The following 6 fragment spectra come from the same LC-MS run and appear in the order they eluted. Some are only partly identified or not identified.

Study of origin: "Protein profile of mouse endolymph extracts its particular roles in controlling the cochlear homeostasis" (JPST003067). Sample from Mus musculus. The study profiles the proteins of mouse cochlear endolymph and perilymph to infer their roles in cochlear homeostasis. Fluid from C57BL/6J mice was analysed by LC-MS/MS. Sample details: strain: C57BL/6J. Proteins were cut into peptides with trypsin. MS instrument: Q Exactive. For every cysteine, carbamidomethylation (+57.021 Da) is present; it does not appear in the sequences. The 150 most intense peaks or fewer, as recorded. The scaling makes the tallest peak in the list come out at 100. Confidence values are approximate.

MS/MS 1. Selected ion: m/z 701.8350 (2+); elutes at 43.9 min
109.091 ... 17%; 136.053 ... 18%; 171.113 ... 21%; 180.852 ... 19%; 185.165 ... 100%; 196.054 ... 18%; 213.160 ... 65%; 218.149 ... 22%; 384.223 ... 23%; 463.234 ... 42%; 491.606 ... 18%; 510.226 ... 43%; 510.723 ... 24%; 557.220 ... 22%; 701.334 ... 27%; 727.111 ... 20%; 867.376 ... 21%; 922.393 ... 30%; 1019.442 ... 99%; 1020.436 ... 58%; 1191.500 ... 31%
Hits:
  VLGNPSNEEMNAK, 0.90
Mass error: -0.3 ppm
Source protein: Myosin light chain 1/3, skeletal muscle isoform (Myl1, P05977)
Position in protein: 88-100
Protein's organism: Mus musculus
Observed mass: 1401.655 Da
Residues the ladder does not order: V1-L2, G3-N4, S6-E9, M10-N11, A12-K13
Fragment annotation: 171.113 int. LG, 185.165 a2+, 213.160 b2+, 218.149 y2+, 384.223 b4+, 463.234 y4+, 510.226 y9++, 510.723 y9++ iso1, 557.220 int. PSNEE, 922.393 y8+, 1019.442 y9+, 1020.436 y9+ iso1

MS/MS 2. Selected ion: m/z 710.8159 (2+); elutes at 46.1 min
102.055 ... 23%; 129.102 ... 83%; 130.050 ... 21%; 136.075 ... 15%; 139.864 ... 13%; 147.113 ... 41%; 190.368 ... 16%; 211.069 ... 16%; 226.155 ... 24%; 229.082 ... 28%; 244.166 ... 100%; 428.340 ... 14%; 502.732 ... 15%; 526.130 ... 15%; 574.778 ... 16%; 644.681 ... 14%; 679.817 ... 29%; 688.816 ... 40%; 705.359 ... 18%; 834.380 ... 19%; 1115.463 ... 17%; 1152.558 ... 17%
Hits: not identified
Observed mass: 1419.617 Da

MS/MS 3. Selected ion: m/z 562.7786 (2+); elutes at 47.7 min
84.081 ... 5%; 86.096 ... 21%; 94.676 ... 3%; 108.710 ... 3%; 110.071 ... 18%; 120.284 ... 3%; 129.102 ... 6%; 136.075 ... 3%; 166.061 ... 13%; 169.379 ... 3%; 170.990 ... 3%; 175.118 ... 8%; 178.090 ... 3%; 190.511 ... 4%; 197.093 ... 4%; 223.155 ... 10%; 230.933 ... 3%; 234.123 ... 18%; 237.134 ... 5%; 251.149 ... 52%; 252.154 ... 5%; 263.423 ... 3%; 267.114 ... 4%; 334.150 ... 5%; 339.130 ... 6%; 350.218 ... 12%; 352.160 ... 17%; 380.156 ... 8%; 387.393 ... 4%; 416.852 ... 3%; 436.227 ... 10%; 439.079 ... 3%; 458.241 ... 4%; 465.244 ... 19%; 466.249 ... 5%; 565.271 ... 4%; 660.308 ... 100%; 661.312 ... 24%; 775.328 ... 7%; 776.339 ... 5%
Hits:
  HLVPSPGDM[+15.9949]R, 0.85
  something unlisted, 0.15
Mass error: -1.6 ppm
Source protein: Apolipoprotein N (Apon, G3X9D6)
Position in protein: 129-138
Protein's organism: Mus musculus
Observed mass: 1123.543 Da
Residues the ladder does not order: H1-L2, P4-M9
Fragment annotation: 86.096 Imm-L/I, 110.071 Imm-H, 175.118 y1+, 223.155 a2+, 251.149 b2+, 252.154 b2+ iso1, 350.218 b3+, 775.328 y7+

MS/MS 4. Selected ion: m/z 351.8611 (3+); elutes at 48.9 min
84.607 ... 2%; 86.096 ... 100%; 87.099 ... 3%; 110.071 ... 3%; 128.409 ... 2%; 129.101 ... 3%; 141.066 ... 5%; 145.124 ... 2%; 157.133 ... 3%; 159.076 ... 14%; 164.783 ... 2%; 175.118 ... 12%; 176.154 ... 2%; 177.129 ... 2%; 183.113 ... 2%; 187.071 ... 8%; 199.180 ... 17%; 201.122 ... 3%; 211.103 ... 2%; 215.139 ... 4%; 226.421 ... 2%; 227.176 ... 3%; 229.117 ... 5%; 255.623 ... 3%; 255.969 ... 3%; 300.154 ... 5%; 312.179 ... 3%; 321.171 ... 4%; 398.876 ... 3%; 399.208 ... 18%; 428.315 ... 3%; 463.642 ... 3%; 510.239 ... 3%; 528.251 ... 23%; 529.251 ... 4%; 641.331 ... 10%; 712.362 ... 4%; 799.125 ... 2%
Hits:
  LIDALESHR, 0.99
Mass error: +0.0 ppm
Source protein: Sulfhydryl oxidase 1 (Qsox1, Q8BND5)
Position in protein: 153-161
Protein's organism: Mus musculus
Observed mass: 1052.561 Da
Residues the ladder does not order: none
Fragment annotation: 86.096 Imm-L/I, 87.099 Imm-L/I iso1, 110.071 Imm-H, 159.076 int. DA-CO, 175.118 y1+, 187.071 int. DA, 199.180 a2+, 201.122 int. ID-CO, 227.176 b2+, 229.117 int. ID, 255.623 y4-H2O++, 300.154 int. IDA, 312.179 y2+, 321.171 y5++, 399.208 y3+, 510.239 y4-H2O+, 528.251 y4+, 529.251 y4+ iso1, 641.331 y5+, 712.362 y6+

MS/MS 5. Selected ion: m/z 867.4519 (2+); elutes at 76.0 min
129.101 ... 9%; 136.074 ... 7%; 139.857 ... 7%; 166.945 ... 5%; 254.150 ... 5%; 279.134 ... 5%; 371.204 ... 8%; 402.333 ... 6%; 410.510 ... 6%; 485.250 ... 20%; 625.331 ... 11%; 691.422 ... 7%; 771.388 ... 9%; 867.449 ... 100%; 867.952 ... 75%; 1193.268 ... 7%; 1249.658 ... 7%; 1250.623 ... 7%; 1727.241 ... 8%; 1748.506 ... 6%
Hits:
  VRDIEHLTGLDFYR, 0.60
  something unlisted, 0.40
Observed mass: 1732.889 Da
Fragment annotation: 136.074 Imm-Y, 371.204 b3+, 485.250 y3+, 625.331 b11++, 771.388 b13-H2O++, 867.449 p++, 867.952 p++ iso1, 1249.658 b11+, 1250.623 y10+

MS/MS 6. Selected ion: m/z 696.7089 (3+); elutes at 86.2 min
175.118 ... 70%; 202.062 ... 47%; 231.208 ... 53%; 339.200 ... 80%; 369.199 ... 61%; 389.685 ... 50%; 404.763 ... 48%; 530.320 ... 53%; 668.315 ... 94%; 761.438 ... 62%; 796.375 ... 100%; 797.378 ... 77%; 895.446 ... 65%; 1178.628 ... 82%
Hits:
  ITDPQLLELGLVQSPDGHR, 0.90
Mass error: +1.8 ppm
Source protein: BPI fold-containing family A member 1 (Bpifa1, P97361)
Position in protein: 135-153
Protein's organism: Mus musculus
Observed mass: 2087.105 Da
Residues the ladder does not order: I1-E8, L9-L11, S14-D16, G17-H18
Fragment annotation: 175.118 y1+, 369.199 y3+, 389.685 y7-H2O++, 668.315 y6+, 796.375 y7+, 797.378 y7+ iso1, 895.446 y8+, 1178.628 y11+